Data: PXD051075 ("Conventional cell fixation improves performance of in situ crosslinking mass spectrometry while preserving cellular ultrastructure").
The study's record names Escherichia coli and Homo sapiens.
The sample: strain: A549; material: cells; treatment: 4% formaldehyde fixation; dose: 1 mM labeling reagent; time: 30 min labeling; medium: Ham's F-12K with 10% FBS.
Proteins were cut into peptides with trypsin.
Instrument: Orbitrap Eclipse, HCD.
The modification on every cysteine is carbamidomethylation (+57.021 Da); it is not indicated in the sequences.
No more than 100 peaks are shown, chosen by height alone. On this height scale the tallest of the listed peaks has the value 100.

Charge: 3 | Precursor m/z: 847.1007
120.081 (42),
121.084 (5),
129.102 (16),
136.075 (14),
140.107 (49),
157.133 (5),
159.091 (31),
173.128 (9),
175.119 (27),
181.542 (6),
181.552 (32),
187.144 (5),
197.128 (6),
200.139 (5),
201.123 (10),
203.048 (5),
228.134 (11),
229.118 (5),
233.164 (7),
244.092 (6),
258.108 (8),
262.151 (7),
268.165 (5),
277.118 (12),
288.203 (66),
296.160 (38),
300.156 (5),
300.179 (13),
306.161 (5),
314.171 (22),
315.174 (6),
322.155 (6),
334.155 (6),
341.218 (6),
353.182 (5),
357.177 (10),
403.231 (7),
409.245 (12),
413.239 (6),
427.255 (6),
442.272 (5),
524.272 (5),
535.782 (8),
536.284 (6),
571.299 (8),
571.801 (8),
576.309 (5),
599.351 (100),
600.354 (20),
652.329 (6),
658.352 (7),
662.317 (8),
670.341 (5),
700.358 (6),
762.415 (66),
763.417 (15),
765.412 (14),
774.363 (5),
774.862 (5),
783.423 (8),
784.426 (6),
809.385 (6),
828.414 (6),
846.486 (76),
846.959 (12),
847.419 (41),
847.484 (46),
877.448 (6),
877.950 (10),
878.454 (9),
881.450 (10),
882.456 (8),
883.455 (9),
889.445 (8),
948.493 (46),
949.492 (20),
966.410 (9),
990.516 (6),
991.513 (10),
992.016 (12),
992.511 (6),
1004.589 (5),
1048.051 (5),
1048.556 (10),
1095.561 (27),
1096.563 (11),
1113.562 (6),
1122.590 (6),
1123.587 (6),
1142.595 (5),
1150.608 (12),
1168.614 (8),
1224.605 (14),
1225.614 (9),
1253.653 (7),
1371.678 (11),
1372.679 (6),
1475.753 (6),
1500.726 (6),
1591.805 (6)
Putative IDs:
1. EK(prop)LDQLKQEFEFWYPVDLR (0.85)
Modifications: propionylation on K2; Precursor mass error: +0.3 ppm; Bonds covered: 14 of 18; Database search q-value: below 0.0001; Protein's organism: Homo sapiens
Assignments:
- 175.12: y1
- 288.20: y2
- 403.23: y3
- 599.35: y5
- 300.18: y5²⁺
- 762.42: y6
- 948.49: y7
- 1095.56: y8
- 1224.61: y9
- 1371.68: y10
- 1500.73: y11
- 1113.56: y17²⁺
- 314.17: b2
- 427.26: b3
- 670.34: b5
- 783.42: b6
- 1168.61: b9
- 658.35: b10²⁺
- 1591.81: b12
- 889.45: b13²⁺
- 296.16: b2-H2O
- 409.25: b3-H2O
- 524.27: b4-H2O
- 652.33: b5-H2O
- 765.41: b6-H2O
- 1150.61: b9-H2O
- 197.13: int. PV
- 201.12: int. LD-CO
- 229.12: int. LD
- 244.09: int. DQ
- 258.11: int. QE
- 277.12: int. EF
- 306.16: int. FW-CO
- 334.16: int. FW
- 357.18: int. LDQ
- 413.24: int. K(prop)LD
- 120.08: imm. F
- 136.08: imm. Y
- 159.09: imm. W
- 121.08: imm. F iso1
- 315.17: b2 iso1
- 600.35: y5 iso1
- 763.42: y6 iso1
- 784.43: b6 iso1
- 949.49: y7 iso1
- 1096.56: y8 iso1
- 1225.61: y9 iso1
- 1372.68: y10 iso1